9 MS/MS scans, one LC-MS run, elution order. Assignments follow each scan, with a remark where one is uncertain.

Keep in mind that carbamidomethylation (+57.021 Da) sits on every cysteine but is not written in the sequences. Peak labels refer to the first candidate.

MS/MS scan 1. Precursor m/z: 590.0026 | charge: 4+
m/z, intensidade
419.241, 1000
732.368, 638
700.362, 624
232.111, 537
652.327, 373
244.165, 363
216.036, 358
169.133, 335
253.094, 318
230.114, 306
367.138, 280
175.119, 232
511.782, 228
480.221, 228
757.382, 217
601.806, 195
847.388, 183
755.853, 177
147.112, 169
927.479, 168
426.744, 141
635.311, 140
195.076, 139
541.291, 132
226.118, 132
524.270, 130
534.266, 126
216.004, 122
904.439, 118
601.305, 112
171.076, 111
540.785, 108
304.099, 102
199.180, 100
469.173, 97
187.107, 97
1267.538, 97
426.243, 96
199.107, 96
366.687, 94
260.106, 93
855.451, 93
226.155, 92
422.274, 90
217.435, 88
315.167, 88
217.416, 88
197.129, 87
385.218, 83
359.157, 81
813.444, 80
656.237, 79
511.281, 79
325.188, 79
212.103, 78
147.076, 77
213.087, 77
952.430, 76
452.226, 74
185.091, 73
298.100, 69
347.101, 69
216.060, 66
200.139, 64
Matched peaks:
ion	m/z
y3	419.241
y6	732.368
a2	232.111
b6-H2O++	367.138
y1	175.119
y7	847.388
y5	635.311
y4	534.266
b8++	469.173
y6++	366.687
b2	260.106
internal DAK	315.167
b11++	656.237
internal CDA	347.101
Proposed sequence: CVCHGHADVCDAKDPTDPFR
Conf.: 0.90
Competing matches: nothing close
Modified residues: only the fixed ones

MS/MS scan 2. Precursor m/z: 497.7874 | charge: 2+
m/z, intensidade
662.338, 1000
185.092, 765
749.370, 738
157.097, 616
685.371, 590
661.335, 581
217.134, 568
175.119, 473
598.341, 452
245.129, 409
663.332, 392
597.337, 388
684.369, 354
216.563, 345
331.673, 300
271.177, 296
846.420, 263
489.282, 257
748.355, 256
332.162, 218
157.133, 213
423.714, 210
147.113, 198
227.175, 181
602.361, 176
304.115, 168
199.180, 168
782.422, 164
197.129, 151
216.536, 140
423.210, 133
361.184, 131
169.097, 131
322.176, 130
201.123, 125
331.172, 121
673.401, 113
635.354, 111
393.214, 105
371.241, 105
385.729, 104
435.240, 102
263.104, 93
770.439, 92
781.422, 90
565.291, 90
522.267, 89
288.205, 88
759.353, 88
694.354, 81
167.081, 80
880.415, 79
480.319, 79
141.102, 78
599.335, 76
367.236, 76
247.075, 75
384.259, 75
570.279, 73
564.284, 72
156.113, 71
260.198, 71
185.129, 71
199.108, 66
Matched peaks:
ion	m/z
y1	175.119
y4	489.282
y5	602.361
a2	197.129
y3	361.184
b3	322.176
y6	673.401
b4	393.214
y7++	385.729
Proposed sequence: [Gln->pyro-Glu]-QLPAIKGER
Conf.: 0.90
Competing matches: nothing close
Modified residues: cyclisation to pyroglutamate on the N-terminus
Likely also present: FPSPEM[Oxidation]IR [z=2] - b2 245.129, y2 288.205, b3 332.162, y3 435.240, y4 564.284, y5 661.335

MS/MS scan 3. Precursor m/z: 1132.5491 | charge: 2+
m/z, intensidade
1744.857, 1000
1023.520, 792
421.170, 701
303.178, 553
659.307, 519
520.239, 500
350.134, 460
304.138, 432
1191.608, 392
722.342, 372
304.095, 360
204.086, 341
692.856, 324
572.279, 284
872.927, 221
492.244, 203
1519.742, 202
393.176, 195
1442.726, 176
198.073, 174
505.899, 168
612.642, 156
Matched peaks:
ion	m/z
y18	1744.857
y10	1023.520
b4	421.170
y2	303.178
y6	659.307
b5	520.239
b3	350.134
y12	1191.608
y5	572.279
y18++	872.927
a5	492.244
y16	1519.742
a4	393.176
Proposed sequence: ADYAVPQGPSSPAPPGISPGDQR
Conf.: 0.90
Competing matches: nothing close
Modified residues: none

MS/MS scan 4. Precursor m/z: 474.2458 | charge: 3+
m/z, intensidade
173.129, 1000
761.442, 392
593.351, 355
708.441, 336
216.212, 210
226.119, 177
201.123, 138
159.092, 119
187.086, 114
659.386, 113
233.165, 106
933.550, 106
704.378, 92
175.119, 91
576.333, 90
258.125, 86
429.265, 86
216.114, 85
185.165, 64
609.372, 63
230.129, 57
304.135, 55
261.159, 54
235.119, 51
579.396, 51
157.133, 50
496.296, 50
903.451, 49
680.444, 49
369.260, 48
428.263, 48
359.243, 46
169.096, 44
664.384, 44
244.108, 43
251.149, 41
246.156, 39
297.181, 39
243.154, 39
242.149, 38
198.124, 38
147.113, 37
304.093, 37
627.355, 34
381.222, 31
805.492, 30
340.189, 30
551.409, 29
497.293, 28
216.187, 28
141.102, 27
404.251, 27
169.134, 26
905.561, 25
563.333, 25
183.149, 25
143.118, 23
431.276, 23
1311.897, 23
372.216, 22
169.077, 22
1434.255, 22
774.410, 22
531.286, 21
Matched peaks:
ion	m/z
W immonium	159.092
y6	659.386
a2	233.165
b2	261.159
y8	903.451
y1	147.113
y7	774.410
Proposed sequence: LFAWEDPTGTRK
Conf.: 0.90
Competing matches: nothing close
Modified residues: none

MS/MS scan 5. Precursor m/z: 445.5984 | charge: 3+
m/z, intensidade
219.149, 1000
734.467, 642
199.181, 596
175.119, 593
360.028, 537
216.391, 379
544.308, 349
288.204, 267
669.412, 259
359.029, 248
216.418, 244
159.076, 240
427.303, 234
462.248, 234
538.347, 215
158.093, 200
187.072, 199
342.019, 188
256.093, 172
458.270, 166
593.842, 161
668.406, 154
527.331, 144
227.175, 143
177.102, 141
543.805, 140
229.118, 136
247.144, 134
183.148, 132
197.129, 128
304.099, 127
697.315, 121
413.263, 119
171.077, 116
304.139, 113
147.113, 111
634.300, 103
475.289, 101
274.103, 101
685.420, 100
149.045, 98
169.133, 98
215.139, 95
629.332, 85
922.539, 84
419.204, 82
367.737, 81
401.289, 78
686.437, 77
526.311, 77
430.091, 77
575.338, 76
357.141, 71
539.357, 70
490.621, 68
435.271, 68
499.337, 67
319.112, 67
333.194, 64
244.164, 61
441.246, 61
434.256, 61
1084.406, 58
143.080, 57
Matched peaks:
ion	m/z
y6	734.467
a2	199.181
y1	175.119
y2	288.204
y4	538.347
y1-NH3	158.093
internal DAS-H2O	256.093
b2	227.175
internal DAS	274.103
y8	922.539
y6++	367.737
y3	401.289
Proposed sequence: LLDASTPVHILR
Conf.: 0.99
Competing matches: nothing close
Modified residues: none

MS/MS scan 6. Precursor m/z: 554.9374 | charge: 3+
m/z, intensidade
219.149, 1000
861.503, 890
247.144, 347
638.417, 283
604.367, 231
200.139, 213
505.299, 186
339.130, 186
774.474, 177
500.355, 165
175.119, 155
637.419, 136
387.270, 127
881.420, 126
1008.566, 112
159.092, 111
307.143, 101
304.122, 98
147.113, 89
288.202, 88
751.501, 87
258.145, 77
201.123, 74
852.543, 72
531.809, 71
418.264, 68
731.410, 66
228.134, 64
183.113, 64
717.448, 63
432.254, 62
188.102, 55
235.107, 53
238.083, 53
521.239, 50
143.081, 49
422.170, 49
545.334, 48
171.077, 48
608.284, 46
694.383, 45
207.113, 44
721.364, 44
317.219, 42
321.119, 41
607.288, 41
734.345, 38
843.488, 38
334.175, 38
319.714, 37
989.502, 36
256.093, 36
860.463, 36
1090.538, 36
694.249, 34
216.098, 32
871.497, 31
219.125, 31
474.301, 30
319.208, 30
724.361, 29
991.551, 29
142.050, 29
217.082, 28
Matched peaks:
ion	m/z
W immonium	159.092
y1	147.113
y2-H2O	258.145
y5	731.410
y3	432.254
a2	188.102
y4	545.334
y7	989.502
y6	860.463
y8	1090.538
b2	216.098
y11++	724.361
Proposed sequence: NTEDLTEEWLREK
Conf.: 0.90
Competing matches: nothing close
Modified residues: none

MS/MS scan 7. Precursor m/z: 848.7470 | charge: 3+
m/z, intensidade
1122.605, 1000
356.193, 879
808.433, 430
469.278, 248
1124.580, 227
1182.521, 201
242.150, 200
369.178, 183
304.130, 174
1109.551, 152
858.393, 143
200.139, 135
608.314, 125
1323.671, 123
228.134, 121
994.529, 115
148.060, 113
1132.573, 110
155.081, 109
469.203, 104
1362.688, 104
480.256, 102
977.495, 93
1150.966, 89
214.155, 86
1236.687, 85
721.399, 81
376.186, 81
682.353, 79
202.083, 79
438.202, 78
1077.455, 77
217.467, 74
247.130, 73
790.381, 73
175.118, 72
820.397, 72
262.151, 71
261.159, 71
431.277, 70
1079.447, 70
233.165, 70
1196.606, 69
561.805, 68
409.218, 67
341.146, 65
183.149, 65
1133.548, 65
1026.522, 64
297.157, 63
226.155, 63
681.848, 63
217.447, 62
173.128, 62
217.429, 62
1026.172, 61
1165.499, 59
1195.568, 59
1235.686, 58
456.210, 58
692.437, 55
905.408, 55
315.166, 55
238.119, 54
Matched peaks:
ion	m/z
y7	808.433
b13	1182.521
internal PGVD	369.178
y10	1109.551
y5	608.314
y9	994.529
b6	469.203
y13	1362.688
y4	480.256
y9-NH3	977.495
y6	721.399
y13++ isotope	682.353
y1	175.118
y2	262.151
y3	409.218
b4	341.146
internal PAGA	297.157
y13++	681.848
internal PGVDS	456.210
Proposed sequence: GDPAGAGPETSLEPGVDSVSLQAFSR
Conf.: 0.90
Competing matches: nothing close
Modified residues: none

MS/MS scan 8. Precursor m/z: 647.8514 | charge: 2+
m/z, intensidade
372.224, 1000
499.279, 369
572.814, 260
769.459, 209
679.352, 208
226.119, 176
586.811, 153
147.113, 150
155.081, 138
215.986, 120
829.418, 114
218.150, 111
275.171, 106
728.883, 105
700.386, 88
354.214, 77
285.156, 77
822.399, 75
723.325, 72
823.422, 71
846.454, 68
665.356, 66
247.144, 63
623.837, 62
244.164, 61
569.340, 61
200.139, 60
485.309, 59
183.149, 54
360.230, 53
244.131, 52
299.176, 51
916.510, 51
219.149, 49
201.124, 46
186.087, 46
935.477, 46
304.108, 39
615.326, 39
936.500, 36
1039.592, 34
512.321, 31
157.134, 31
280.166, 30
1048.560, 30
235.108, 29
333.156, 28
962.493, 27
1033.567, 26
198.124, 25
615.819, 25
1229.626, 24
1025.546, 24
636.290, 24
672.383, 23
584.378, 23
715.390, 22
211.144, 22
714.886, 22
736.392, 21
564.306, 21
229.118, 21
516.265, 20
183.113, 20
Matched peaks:
ion	m/z
y7	822.399
y6	723.325
b2	247.144
b3	360.230
a2	219.149
y8	935.477
y9	1048.560
y5	636.290
Proposed sequence: FVILVSGFCPR
Conf.: 0.90
Competing matches: nothing close
Modified residues: only the fixed ones

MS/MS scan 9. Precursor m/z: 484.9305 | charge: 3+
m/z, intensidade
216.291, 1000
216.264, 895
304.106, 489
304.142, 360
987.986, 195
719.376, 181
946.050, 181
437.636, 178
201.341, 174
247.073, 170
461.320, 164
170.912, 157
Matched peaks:
ion	m/z
y6	719.376
Proposed sequence: SGTYVLIDMVLNK
Conf.: 0.60
Competing matches: anything else (0.40)

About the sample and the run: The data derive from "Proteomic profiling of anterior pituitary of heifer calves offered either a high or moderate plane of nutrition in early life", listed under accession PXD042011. This sample is of Bos taurus origin. Recorded for this sample: material: anterior pituitary; time: 21 weeks of age. Protein digestion was performed with trypsin. Data were collected with HCD fragmentation on Q Exactive HF.